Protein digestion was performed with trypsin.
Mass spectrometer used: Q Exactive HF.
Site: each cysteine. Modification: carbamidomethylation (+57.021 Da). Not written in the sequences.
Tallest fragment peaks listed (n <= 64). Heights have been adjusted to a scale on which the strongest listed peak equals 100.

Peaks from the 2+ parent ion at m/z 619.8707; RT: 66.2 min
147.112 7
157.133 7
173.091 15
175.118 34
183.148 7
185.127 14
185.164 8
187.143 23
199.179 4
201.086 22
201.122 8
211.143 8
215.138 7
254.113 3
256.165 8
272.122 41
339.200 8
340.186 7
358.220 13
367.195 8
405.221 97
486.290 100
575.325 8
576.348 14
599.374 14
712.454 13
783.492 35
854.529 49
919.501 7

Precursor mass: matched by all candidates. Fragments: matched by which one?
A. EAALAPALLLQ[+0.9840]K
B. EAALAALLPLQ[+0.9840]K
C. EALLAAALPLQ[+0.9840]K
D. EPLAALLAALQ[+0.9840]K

B

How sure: 0.95
Assigned peaks: 147.112 -> y1, 157.133 -> AL-CO internal, 173.091 -> a2, 183.148 -> LP-CO internal, 185.127 -> AL internal, 201.086 -> b2, 211.143 -> LP internal, 254.113 -> b3-H2O, 256.165 -> AAL internal, 272.122 -> b3, 340.186 -> PLQ[+0.9840] internal, 367.195 -> b4-H2O, 486.290 -> y4, 599.374 -> y5, 712.454 -> y6, 783.492 -> y7, 854.529 -> y8